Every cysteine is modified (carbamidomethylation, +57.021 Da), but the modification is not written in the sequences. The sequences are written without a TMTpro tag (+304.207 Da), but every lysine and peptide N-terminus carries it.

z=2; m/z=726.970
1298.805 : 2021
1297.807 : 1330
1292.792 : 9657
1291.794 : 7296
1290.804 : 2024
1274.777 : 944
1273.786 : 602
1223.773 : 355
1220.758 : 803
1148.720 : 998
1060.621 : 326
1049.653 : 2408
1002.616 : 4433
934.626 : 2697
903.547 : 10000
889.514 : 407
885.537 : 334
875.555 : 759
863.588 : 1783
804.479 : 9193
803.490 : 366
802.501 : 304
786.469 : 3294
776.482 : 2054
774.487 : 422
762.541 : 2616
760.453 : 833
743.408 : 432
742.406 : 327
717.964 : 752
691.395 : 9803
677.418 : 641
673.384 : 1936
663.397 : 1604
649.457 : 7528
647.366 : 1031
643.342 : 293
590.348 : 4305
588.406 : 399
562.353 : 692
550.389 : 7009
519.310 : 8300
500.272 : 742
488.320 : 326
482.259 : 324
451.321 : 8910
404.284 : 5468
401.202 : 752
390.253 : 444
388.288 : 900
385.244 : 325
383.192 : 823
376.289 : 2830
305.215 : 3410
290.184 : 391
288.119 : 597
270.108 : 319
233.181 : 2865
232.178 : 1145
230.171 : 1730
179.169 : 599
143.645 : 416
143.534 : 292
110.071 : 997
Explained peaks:
  270.108 internal-DAT-H2O
  288.119 internal-DAT
  305.215 intact tag
  376.289 a1
  385.244 internal-ATIV
  401.202 internal-DATI
  404.284 b1
  451.321 y1
  519.310 b2
  550.389 y2
  562.353 a3
  590.348 b3
  649.457 y3
  663.397 a4
  673.384 b4-H2O
  691.395 b4
  717.964 prec-H2O++
  762.541 y4
  776.482 a5
  786.469 b5-H2O
  804.479 b5
  863.588 y5
  875.555 a6
  885.537 b6-H2O
  903.547 b6
  934.626 y6
  1002.616 b7
  1049.653 y7
Peptide matches: {"VDATIVVK": "near certain"}
Modifications: only the fixed ones; Molecular formula: C54[13C]14H119N11[15N]4O18; Intensity explained: 70%; Cleavages seen: 7 of 7; Organism: Homo sapiens; Order taken from the database: none

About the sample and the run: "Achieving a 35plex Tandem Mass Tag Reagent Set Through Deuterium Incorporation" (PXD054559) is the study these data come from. Sampled organism(s): Homo sapiens. Experimental condition: material: cells. The protein sample was treated with trypsin for digestion. Fragmentation by HCD.